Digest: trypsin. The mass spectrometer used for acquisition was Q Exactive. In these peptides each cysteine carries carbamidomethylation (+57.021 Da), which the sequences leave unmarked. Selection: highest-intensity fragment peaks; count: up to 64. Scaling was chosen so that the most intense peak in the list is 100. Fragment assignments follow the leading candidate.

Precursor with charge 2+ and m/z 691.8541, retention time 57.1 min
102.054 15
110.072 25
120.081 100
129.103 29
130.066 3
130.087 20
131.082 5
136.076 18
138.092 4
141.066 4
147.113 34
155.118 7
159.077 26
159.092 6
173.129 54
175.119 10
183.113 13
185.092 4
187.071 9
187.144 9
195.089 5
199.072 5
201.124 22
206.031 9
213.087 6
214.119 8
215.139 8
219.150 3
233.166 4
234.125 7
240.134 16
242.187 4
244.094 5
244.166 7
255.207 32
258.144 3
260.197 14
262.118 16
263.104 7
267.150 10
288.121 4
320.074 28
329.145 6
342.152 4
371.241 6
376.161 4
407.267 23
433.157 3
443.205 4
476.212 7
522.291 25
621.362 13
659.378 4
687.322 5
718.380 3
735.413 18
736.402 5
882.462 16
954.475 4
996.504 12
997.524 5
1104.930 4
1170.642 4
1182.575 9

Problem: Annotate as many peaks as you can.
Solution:
102.054,E immonium
120.081,F immonium
129.103,y1-H2O
130.087,y1-NH3
131.082,int. TG-CO
141.066,int. TG-H2O
147.113,y1
159.077,int. TG
173.129,a2
183.113,b2-H2O
187.071,int. GE
201.124,b2
214.119,int. NV
234.125,int. NF-CO
240.134,b3-H2O
242.187,y2-H2O
244.094,int. EN
258.144,b3
260.197,y2
262.118,int. NF
263.104,int. DF
288.121,int. TGE
329.145,int. NVD
376.161,int. NFN
407.267,y3
476.212,int. FNVD
522.291,y4
621.362,y5
718.380,y6-NH3
735.413,y6
882.462,y7
996.504,y8
1182.575,y10

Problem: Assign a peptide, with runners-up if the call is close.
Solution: VTGENFNVDFLK, 99%

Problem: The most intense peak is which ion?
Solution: mz=120.081; ion=F immonium; description=the immonium ion of phenylalanine